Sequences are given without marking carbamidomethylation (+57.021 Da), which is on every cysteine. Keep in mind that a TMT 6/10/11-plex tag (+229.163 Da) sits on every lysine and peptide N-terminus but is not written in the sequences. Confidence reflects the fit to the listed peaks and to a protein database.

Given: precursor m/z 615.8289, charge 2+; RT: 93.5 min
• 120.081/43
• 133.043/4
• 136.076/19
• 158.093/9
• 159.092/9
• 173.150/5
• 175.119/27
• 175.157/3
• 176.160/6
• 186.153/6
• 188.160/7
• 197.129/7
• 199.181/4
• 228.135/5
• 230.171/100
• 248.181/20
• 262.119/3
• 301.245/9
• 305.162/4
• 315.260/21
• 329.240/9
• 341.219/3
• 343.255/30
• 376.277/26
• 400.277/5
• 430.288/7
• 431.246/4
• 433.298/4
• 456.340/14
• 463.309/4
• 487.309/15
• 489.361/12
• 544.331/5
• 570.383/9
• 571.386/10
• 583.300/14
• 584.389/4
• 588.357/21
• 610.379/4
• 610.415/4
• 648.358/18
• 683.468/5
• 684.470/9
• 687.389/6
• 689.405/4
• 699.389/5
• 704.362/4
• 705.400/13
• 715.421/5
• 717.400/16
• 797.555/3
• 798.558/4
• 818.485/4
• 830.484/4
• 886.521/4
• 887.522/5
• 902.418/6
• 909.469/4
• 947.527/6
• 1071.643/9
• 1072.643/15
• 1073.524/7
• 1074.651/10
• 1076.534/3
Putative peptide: VFGDFNFR
How sure: strong, 95%
Could also be: n/a
Formula: C56[13C]4H84N13[15N]O14
Matched intensity: 35%
Bonds covered: 4 of 7
Source protein: Inositol polyphosphate-5-phosphatase A (Inpp5a, Q7TNC9)
Termini: one end was not made by the enzyme
Residues whose order the peaks leave open: F2-D4, F5-N6
Explained peaks: 120.081: F immonium | 158.093: y1-NH3+ | 175.119: y1+ | 230.171: tag ion | 301.245: a1+ | 305.162: y2-NH3+ | 329.240: b1+ | 583.300: y4+ | 648.358: b4+ | 902.418: y7+ | 909.469: b6+

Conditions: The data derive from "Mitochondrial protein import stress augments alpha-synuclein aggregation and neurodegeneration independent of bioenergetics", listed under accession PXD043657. Sample: Mus musculus. Experimental condition: material: spinal cord, Triton X-100 insoluble fraction; extract: 0.5% Triton X-100 insoluble fraction. The digesting enzyme was trypsin. Spectrometer: Orbitrap Fusion Lumos.